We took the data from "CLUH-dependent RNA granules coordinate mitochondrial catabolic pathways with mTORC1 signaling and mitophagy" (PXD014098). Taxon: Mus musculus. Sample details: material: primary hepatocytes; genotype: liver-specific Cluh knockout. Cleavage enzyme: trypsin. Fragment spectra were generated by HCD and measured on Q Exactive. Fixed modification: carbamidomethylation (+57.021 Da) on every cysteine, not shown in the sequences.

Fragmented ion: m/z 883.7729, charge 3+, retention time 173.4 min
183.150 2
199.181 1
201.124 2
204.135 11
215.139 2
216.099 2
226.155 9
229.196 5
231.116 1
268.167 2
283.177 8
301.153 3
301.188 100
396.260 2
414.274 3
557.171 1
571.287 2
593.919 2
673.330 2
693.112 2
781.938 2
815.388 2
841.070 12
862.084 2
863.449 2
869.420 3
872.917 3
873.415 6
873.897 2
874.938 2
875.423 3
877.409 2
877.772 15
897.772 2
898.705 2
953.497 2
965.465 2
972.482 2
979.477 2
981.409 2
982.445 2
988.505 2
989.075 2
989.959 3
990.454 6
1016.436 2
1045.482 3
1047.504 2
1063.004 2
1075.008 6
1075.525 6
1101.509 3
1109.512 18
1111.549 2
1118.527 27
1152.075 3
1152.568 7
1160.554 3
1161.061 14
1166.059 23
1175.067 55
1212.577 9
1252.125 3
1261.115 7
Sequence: KPGLEEAVESACAMRDSFLGSIPGK (99%)
Calculated monoisotopic mass: 2648.2938 Da; Error: +1.1 ppm; Matched intensity: 77%; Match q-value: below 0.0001; Protein match: Isoleucine--tRNA ligase, mitochondrial (Iars2, Q8BIJ6); Position in protein: 872-896; Measured neutral mass: 2648.297 Da; Order not fixed by the main ion series: E6-E9, S10-A11, C12-R15, S17-F18, L19-G20
Ion assignments:
| m/z | ion |
|---|---|
| 204.135 | y2 |
| 301.188 | y3 |
| 414.274 | y4 |
| 1063.004 | y20 2+ |
| 1212.577 | y23 2+ |
| 1261.115 | y24 2+ |
| 841.070 | y24 3+ |
| 226.155 | b2 |
| 283.177 | b3 |
| 396.260 | b4 |
| 953.497 | b9 |
| 1111.549 | b11 |
| 815.388 | b15 2+ |
| 872.917 | b16 2+ |
| 989.959 | b18 2+ |
| 1075.008 | b20 2+ |
| 1118.527 | b21 2+ |
| 1175.067 | b22 2+ |
| 1252.125 | b24 2+ |
| 1109.512 | b21-H2O 2+ |
| 1166.059 | b22-H2O 2+ |
| 877.772 | precursor-H2O 3+ |
| 201.124 | int. SI |
| 268.167 | int. PGL |
| 873.415 | b16 2+ 13C |
| 990.454 | b18 2+ 13C |